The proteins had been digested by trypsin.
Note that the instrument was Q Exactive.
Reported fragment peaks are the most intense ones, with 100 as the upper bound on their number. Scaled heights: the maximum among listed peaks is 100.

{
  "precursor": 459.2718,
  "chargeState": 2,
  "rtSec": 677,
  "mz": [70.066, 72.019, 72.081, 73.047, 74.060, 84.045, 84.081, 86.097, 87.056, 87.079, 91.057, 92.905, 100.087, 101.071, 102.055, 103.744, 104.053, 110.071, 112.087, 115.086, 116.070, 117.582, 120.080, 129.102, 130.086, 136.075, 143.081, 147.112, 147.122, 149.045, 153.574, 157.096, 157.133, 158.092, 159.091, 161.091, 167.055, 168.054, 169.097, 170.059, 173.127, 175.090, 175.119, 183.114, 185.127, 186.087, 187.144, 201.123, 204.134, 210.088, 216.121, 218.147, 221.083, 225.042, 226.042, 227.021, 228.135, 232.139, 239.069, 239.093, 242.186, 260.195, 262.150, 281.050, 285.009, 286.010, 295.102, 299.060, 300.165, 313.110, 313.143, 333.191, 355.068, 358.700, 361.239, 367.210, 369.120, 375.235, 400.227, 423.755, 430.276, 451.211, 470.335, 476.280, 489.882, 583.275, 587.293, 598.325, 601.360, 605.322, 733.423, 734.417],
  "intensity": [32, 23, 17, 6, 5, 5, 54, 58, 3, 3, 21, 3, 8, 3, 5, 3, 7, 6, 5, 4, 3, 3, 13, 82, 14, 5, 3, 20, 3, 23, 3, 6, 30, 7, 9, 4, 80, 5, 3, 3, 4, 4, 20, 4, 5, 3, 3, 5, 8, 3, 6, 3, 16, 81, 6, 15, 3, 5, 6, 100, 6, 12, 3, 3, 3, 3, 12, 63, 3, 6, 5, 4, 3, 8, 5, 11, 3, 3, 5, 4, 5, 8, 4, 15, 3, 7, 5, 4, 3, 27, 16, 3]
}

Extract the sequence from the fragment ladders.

The precursor sits at m/z 459.2718 with charge 2+, so the neutral mass is 916.529 Da.

y ions in order from the C-terminus, measured from water plus a proton (19.018):
y1 175.119: +156.101 = R
y2 262.150: +87.031 = S
y3 375.235: +113.085 = L/I
y4 476.280: +101.045 = T
y5 605.322: +129.042 = E
y6 733.423: +128.101 = K
Between the last y ion and the whole peptide (MH+): 184.11 = possibly A + L/I

These steps get as far as (184.11 Da)KETLSR, leaving the gaps open. Any L could be I.

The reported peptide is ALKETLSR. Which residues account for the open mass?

- AL: calculated 184.121, observed 184.11
The whole peptide comes to 916.534 Da, against 916.529 measured.

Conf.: 0.99
Ion assignments: {"74.060": "imm. T", "84.045": "imm. E-H2O", "84.081": "imm. K-NH3", "86.097": "imm. L/I", "102.055": "imm. E", "112.087": "imm. R-NH3", "157.133": "a2", "158.092": "y1-NH3", "175.119": "y1", "185.127": "b2", "262.150": "y2", "358.700": "y6-NH3^2+", "367.210": "y6^2+", "375.235": "y3", "423.755": "y7^2+", "476.280": "y4", "605.322": "y5", "733.423": "y6"}